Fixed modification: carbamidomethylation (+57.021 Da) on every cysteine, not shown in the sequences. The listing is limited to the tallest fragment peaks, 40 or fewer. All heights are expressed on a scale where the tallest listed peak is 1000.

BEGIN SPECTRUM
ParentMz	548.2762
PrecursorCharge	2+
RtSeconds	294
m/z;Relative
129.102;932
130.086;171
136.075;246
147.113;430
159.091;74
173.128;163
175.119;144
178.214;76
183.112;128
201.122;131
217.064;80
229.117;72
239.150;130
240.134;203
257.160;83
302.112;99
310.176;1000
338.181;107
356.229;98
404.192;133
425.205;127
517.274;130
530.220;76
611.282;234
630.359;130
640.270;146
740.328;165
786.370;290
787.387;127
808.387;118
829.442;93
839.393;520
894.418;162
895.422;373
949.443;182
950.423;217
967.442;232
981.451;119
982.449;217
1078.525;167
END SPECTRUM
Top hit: KQVEWDYK (0.99)
Modifications: none
Calculated mass: 1094.5397 Da
Backbone bonds with an ion: 7 of 7
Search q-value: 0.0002
Neutral mass: 1094.538 Da
Fragment annotation:
m/z 129.10: y(1)-18
m/z 130.09: y(1)-17
m/z 136.08: imm. Y
m/z 147.11: y(1)
m/z 159.09: imm. W
m/z 201.12: internal VE-28
m/z 229.12: internal VE
m/z 239.15: b(2)-18
m/z 240.13: b(2)-17
m/z 257.16: b(2)
m/z 302.11: internal WD
m/z 310.18: y(2)
m/z 356.23: b(3)
m/z 425.21: y(3)
m/z 530.22: internal VEWD
m/z 611.28: y(4)
m/z 740.33: y(5)
m/z 786.37: b(6)
m/z 839.39: y(6)
m/z 949.44: b(7)
m/z 950.42: y(7)-17
m/z 967.44: y(7)

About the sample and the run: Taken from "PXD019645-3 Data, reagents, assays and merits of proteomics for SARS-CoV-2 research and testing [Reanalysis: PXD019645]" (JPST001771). The sample: material: cells. Enzyme used for proteolysis: trypsin. Recorded on Orbitrap Fusion Lumos.